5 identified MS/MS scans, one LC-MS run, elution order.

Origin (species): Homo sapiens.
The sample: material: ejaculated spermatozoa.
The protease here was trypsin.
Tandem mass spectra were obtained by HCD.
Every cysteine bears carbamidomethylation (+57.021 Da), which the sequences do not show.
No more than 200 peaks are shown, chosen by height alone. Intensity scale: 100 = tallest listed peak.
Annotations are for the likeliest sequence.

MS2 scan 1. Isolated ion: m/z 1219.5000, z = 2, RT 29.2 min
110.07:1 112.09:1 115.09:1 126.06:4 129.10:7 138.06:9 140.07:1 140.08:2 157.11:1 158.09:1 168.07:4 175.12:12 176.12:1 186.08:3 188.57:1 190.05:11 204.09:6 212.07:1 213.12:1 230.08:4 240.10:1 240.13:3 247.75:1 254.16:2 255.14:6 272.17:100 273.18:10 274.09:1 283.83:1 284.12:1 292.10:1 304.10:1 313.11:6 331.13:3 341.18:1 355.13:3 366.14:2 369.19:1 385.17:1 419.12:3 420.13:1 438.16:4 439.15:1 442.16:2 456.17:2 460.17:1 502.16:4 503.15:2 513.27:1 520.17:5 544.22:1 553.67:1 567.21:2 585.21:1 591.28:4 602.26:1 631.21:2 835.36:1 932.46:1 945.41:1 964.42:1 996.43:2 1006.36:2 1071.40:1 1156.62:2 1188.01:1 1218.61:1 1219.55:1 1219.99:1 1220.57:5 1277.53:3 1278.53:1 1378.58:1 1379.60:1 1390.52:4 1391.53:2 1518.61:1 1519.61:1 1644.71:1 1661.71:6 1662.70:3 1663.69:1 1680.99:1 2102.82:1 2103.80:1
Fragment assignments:
- 175.12: y1
- 272.17: y2
- 835.36: y7
- 1277.53: y11
- 1378.58: y12
- 190.05: b1
- 304.10: b2
- 419.12: b3
- 520.17: b4
- 157.11: y1-H2O
- 158.09: y1-NH3
- 254.16: y2-H2O
- 255.14: y2-NH3
- 369.19: y3-H2O
- 240.10: b2-CH4SO
- 355.13: b3-CH4SO
- 456.17: b4-CH4SO
- 502.16: b4-H2O
- 631.21: b5-H2O
- 996.43: b9-CH4SO
- 230.08: internal ND
- 284.12: internal PAD
- 313.11: internal NDT-H2O
- 331.13: internal NDT
- 385.17: internal PADT
- 460.17: internal NDTE
- 112.09: R-NH3 immonium
- 176.12: y1 M+1
- 273.18: y2 M+1
- 1278.53: y11 M+1
Best match: [+42.0106]-M[+15.9949]NDTEKPADTPSEEEDFGDPR
How sure: 0.90

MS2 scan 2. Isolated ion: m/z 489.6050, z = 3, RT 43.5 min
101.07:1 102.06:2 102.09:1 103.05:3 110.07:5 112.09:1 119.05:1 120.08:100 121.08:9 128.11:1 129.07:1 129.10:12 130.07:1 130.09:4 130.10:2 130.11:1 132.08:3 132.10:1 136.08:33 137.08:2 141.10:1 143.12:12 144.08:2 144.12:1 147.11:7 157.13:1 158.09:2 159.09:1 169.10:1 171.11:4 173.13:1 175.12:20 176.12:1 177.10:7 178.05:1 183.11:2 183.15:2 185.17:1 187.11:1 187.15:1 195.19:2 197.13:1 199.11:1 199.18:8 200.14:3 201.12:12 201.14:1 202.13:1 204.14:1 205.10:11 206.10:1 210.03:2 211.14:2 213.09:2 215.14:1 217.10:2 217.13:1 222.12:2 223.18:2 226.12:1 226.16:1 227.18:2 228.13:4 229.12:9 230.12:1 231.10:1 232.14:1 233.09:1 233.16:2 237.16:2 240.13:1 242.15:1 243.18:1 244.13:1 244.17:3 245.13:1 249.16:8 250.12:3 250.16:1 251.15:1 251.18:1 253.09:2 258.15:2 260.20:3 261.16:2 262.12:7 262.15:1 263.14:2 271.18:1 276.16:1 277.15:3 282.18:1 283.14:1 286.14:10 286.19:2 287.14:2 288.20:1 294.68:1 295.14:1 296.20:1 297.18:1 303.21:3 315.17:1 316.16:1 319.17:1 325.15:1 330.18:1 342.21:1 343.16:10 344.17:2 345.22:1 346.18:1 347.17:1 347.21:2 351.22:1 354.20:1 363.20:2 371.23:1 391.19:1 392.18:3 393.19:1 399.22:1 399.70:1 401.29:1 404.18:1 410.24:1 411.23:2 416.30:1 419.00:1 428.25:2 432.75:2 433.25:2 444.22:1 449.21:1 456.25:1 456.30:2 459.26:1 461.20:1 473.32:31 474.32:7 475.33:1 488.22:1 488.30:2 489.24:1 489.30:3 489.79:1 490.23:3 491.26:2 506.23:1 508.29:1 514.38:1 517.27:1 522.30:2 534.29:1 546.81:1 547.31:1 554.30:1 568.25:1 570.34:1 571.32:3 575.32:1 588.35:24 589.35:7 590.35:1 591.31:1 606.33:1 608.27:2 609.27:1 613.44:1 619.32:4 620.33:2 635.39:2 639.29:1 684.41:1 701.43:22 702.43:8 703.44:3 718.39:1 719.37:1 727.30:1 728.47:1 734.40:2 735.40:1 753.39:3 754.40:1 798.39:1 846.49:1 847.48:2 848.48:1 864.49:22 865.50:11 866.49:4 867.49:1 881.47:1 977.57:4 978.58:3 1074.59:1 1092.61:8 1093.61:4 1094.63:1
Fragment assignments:
- 175.12: y1
- 303.21: y2
- 416.30: y3
- 473.32: y4
- 237.16: y4++
- 588.35: y5
- 294.68: y5++
- 701.43: y6
- 351.22: y6++
- 864.49: y7
- 432.75: y7++
- 977.57: y8
- 1092.61: y9
- 205.10: b2
- 262.12: b3
- 158.09: y1-NH3
- 286.19: y2-NH3
- 200.14: y3-NH3++
- 571.32: y5-NH3
- 684.41: y6-NH3
- 1074.59: y9-H2O
- 177.10: a2
- 143.12: internal GI-CO
- 171.11: internal GI
- 201.12: internal ID-CO
- 228.13: internal GGI
- 229.12: internal ID
- 249.16: internal LY-CO
- 277.15: internal LY
- 286.14: internal GID
- 343.16: internal GGID
- 392.18: internal DLY
- 399.22: internal GIDL
- 449.21: internal YIN[+0.9840]G
- 112.09: R-NH3 immonium
- 120.08: F immonium
- 136.08: Y immonium
- 121.08: F immonium M+1
- 137.08: Y immonium M+1
- 144.12: internal GI-CO M+1
- 176.12: y1 M+1
- 202.13: internal ID-CO M+1
- 206.10: b2 M+1
- 230.12: internal ID M+1
- 250.16: internal LY-CO M+1
- 287.14: internal GID M+1
- 344.17: internal GGID M+1
- 393.19: internal DLY M+1
- 433.25: y7++ M+1
- 474.32: y4 M+1
- 475.33: y4 M+2
- 589.35: y5 M+1
- 590.35: y5 M+2
- 702.43: y6 M+1
- 703.44: y6 M+2
- 865.50: y7 M+1
- 978.58: y8 M+1
- 1093.61: y9 M+1
Best match: FGGIDLYIN[+0.9840]GIKR
How sure: 0.99

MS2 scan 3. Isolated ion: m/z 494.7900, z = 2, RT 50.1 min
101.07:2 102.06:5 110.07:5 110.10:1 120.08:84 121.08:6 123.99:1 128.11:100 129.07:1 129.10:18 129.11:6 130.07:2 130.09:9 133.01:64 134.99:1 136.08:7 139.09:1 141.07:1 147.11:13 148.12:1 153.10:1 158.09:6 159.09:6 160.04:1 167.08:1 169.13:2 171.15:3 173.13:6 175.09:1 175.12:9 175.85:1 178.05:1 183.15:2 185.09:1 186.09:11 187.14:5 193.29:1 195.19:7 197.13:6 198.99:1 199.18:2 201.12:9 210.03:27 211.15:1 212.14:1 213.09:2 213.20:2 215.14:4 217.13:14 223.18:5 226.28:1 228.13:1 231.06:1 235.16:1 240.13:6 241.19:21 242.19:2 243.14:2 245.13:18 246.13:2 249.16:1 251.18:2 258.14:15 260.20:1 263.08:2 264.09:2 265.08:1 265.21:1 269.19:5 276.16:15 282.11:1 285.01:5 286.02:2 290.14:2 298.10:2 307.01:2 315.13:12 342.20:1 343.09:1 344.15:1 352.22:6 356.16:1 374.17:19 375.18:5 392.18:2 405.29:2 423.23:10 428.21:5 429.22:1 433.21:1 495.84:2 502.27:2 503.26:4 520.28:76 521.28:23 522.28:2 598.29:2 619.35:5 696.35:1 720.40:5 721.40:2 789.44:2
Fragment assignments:
- 147.11: y1
- 276.16: y2
- 423.23: y3
- 520.28: y4
- 619.35: y5
- 720.40: y6
- 269.19: b2
- 129.10: y1-H2O
- 130.09: y1-NH3
- 258.14: y2-H2O
- 502.27: y4-H2O
- 251.18: b2-H2O
- 352.22: b3-H2O
- 128.11: a1
- 241.19: a2
- 169.13: internal VP-CO
- 173.13: internal TV-CO
- 187.14: internal LT-CO
- 197.13: internal VP
- 201.12: internal TV
- 215.14: internal LT
- 217.13: internal PF-CO
- 245.13: internal PF
- 356.16: internal PFE-H2O
- 374.17: internal PFE
- 102.06: E immonium
- 120.08: F immonium
- 121.08: F immonium M+1
- 129.11: a1 M+1
- 148.12: y1 M+1
- 242.19: a2 M+1
- 246.13: internal PF M+1
- 375.18: internal PFE M+1
- 521.28: y4 M+1
- 522.28: y4 M+2
- 721.40: y6 M+1
Best match: [+42.0106]-LLTVPFEK
How sure: 0.99

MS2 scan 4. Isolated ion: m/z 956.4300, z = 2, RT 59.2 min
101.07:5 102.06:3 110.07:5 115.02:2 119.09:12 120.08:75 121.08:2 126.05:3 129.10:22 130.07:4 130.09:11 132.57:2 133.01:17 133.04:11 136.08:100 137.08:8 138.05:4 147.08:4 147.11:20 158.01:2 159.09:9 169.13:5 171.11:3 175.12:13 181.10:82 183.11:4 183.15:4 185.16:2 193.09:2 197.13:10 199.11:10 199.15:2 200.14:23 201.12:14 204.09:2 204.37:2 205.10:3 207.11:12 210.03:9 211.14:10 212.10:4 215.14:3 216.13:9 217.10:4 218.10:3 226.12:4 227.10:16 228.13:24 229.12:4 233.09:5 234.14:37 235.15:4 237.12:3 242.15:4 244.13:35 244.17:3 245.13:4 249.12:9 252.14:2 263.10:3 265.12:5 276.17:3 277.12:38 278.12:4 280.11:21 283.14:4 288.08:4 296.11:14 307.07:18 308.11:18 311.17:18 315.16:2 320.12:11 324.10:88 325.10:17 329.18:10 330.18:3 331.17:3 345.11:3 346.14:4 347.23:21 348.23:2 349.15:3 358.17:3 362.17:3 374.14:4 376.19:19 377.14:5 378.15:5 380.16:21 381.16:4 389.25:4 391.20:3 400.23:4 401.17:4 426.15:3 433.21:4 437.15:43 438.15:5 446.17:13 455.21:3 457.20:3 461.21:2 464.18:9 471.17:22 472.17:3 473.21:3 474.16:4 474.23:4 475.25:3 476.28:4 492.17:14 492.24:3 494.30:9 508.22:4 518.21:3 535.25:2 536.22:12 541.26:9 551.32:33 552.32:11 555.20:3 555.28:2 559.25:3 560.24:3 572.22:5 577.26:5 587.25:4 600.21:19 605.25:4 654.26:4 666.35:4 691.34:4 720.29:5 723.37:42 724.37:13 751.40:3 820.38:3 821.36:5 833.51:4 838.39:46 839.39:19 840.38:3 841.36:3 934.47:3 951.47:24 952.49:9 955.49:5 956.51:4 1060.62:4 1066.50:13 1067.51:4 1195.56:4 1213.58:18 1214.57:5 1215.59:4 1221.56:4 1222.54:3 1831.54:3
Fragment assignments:
- 147.11: y1
- 234.14: y2
- 347.23: y3
- 494.30: y4
- 551.32: y5
- 666.35: y6
- 723.37: y7
- 838.39: y8
- 951.47: y9
- 1066.50: y10
- 1213.58: y11
- 324.10: b2
- 471.17: b3
- 600.21: b4
- 129.10: y1-H2O
- 130.09: y1-NH3
- 216.13: y2-H2O
- 476.28: y4-H2O
- 820.38: y8-H2O
- 821.36: y8-NH3
- 1195.56: y11-H2O
- 296.11: a2
- 183.11: internal IS-H2O
- 201.12: internal IS
- 205.10: internal GF
- 229.12: internal EV
- 249.12: internal FE-CO
- 263.10: internal FD
- 277.12: internal FE
- 280.11: internal CF-CO
- 288.08: internal N[+0.9840]GD
- 308.11: internal CF
- 320.12: internal DGF
- 345.11: internal N[+0.9840]GDG
- 362.17: internal VFD
- 376.19: internal FEV
- 377.14: internal GDGF
- 401.17: internal DLN[+0.9840]G
- 433.21: internal DGFI
- 437.15: internal CFE
- 536.22: internal CFEV
- 102.06: E immonium
- 120.08: F immonium
- 133.04: C(cam) immonium
- 136.08: Y immonium
- 121.08: F immonium M+1
- 137.08: Y immonium M+1
- 235.15: y2 M+1
- 278.12: internal FE M+1
- 325.10: b2 M+1
- 348.23: y3 M+1
- 438.15: internal CFE M+1
- 472.17: b3 M+1
- 552.32: y5 M+1
- 724.37: y7 M+1
- 839.39: y8 M+1
- 1067.51: y10 M+1
Best match: YCFEVFDLN[+0.9840]GDGFISK
How sure: 0.99

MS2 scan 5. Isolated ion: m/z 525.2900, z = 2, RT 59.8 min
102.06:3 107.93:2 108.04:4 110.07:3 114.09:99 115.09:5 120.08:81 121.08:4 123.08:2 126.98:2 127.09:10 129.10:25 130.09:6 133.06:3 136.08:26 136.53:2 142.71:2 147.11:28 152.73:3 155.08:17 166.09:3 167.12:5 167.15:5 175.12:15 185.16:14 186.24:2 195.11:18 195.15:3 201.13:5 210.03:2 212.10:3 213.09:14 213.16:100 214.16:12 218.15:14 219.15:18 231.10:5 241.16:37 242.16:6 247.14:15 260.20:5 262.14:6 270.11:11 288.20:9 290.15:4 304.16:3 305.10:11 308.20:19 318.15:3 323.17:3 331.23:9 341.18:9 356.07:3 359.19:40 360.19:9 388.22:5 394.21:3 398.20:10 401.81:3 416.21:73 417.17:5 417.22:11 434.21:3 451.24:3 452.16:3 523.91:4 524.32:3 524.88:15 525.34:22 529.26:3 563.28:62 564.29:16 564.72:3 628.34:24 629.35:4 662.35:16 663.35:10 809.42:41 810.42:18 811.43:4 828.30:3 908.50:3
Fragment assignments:
- 147.11: y1
- 262.14: y2
- 359.19: y3
- 416.21: y4
- 563.28: y5
- 662.35: y6
- 809.42: y7
- 241.16: b2
- 388.22: b3
- 129.10: y1-H2O
- 130.09: y1-NH3
- 341.18: y3-H2O
- 398.20: y4-H2O
- 114.09: a1
- 213.16: a2
- 127.09: internal GP-CO
- 155.08: internal GP
- 213.09: internal PD
- 219.15: internal VF-CO
- 247.14: internal VF
- 270.11: internal GPD
- 394.21: internal FVF
- 120.08: F immonium
- 115.09: a1 M+1
- 121.08: F immonium M+1
- 214.16: a2 M+1
- 242.16: b2 M+1
- 360.19: y3 M+1
- 417.22: y4 M+1
- 564.29: y5 M+1
- 663.35: y6 M+1
- 810.42: y7 M+1
- 811.43: y7 M+2
Best match: [+42.0106]-VVFVFGPDK
How sure: 0.90